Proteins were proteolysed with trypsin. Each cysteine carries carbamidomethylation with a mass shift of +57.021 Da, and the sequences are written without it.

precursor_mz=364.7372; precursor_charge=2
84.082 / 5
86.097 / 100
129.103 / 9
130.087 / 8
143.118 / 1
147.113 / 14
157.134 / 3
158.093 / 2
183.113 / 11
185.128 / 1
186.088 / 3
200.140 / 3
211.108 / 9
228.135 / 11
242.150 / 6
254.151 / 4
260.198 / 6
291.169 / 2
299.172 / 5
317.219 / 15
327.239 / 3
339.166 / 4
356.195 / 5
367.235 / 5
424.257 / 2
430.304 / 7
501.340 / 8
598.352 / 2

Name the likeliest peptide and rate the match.
LNALGLK - fairly high, 90%; or LNALGIK - very low, 5%

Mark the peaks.
147.113: y1; 260.198: y2; 317.219: y3; 430.304: y4; 501.340: y5; 228.135: b2; 299.172: b3; 129.103: y1-18; 130.087: y1-17; 598.352: y6-17; 211.108: b2-17; 200.140: a2; 157.134: internal AL-28; 158.093: internal NA-28; 185.128: internal AL; 186.088: internal NA; 242.150: internal ALG; 356.195: internal NALG; 84.082: immonium K-17; 86.097: immonium L/I